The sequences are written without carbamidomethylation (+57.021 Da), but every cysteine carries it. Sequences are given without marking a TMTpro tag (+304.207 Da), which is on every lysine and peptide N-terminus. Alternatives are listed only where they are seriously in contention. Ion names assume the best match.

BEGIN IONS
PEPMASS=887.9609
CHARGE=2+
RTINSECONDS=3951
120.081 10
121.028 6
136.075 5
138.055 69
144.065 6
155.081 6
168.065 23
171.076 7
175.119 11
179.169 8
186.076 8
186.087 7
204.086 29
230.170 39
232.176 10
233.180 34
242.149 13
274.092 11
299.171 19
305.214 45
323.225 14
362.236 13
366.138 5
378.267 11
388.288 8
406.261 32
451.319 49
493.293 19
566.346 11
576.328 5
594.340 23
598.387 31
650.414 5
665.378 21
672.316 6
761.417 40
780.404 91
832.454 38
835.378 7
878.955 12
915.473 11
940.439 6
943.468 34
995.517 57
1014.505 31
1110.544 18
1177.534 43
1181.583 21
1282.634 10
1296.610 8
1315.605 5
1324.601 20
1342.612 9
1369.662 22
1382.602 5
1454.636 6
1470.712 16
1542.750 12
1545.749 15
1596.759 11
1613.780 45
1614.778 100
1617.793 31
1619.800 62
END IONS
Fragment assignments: 451.319 y1 +K, 598.387 y2 +F, 761.417 y3 +M[+31.9898], 832.454 y4 +A, 995.517 y5 +Y, 1110.544 y6 +D, 1181.583 y7 +A, 1282.634 y8 +T, 1369.662 y9 +S, 406.261 b1 +T, 493.293 b2 +S, 594.340 b3 +T, 665.378 b4 +A, 780.404 b5 +D, 943.468 b6 +Y, 1014.505 b7 +A, 1177.534 b8 +M[+31.9898], 1324.601 b9 +F, 576.328 b3-H2O, 378.267 a1, 566.346 a3, 915.473 a6, 1296.610 a9, 878.955 prec-H2O²⁺, 120.081 imm. F, 136.075 imm. Y, 305.214 whole tag
Candidate sequences:
- TSTADYAM[+31.9898]FK (prob. 0.90)
PTMs: dioxidation on M8 | Precursor mass error: -1.8 ppm | Share of listed intensity explained: 51% | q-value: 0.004 | From protein: Fibrinogen gamma chain (FGG, P02679) | Position in protein: 283-292 | Taxon: Homo sapiens | Neutral mass: 1773.907 Da | Stretches of unproven order: none

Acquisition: Sample from Homo sapiens. Protease: trypsin. The spectra come from Orbitrap Exploris 480, and fragmentation was by HCD.